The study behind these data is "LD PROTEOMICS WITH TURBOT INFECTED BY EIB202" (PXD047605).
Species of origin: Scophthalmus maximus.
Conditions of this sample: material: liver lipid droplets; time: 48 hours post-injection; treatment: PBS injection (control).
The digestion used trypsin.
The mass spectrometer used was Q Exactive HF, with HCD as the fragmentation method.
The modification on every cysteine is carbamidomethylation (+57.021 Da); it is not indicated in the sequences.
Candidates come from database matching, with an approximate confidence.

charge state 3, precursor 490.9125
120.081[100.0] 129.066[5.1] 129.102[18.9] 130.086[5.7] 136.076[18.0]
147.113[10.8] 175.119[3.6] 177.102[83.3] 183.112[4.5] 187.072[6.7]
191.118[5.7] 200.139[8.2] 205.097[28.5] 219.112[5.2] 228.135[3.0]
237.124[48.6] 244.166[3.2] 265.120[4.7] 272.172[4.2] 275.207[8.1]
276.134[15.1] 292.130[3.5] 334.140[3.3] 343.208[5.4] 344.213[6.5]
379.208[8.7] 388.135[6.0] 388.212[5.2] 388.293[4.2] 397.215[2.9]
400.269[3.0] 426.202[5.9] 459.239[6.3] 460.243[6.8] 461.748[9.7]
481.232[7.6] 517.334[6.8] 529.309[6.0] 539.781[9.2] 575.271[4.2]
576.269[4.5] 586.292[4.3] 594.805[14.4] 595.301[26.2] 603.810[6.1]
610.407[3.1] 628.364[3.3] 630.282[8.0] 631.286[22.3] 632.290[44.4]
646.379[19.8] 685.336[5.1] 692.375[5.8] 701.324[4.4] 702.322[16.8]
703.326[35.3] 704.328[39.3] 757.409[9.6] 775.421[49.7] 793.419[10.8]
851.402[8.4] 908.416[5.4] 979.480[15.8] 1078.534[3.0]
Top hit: TYQVGETYERPK - 0.99
Matched intensity: 31%
Measured neutral mass: 1469.716 Da
Peak annotations:
120.081[100.0][n/a] 129.066[5.1][n/a] 129.102[18.9][y1-H2O] 130.086[5.7][y1-NH3] 136.076[18.0][imm Y]
147.113[10.8][y1] 175.119[3.6][n/a] 177.102[83.3][n/a] 183.112[4.5][n/a] 187.072[6.7][n/a]
191.118[5.7][n/a] 200.139[8.2][n/a] 205.097[28.5][n/a] 219.112[5.2][n/a] 228.135[3.0][n/a]
237.124[48.6][a2] 244.166[3.2][y2] 265.120[4.7][b2] 272.172[4.2][n/a] 275.207[8.1][n/a]
276.134[15.1][n/a] 292.130[3.5][n/a] 334.140[3.3][n/a] 343.208[5.4][n/a] 344.213[6.5][n/a]
379.208[8.7][n/a] 388.135[6.0][n/a] 388.212[5.2][y6-H2O^2+] 388.293[4.2][n/a] 397.215[2.9][y6^2+]
400.269[3.0][y3] 426.202[5.9][n/a] 459.239[6.3][n/a] 460.243[6.8][n/a] 461.748[9.7][n/a]
481.232[7.6][n/a] 517.334[6.8][n/a] 529.309[6.0][y4] 539.781[9.2][y9^2+] 575.271[4.2][n/a]
576.269[4.5][n/a] 586.292[4.3][n/a] 594.805[14.4][y10-H2O^2+] 595.301[26.2][y10-NH3^2+] 603.810[6.1][y10^2+]
610.407[3.1][n/a] 628.364[3.3][n/a] 630.282[8.0][n/a] 631.286[22.3][n/a] 632.290[44.4][n/a]
646.379[19.8][n/a] 685.336[5.1][y11^2+] 692.375[5.8][y5] 701.324[4.4][n/a] 702.322[16.8][n/a]
703.326[35.3][n/a] 704.328[39.3][n/a] 757.409[9.6][n/a] 775.421[49.7][y6-H2O] 793.419[10.8][y6]
851.402[8.4][n/a] 908.416[5.4][n/a] 979.480[15.8][y8] 1078.534[3.0][n/a]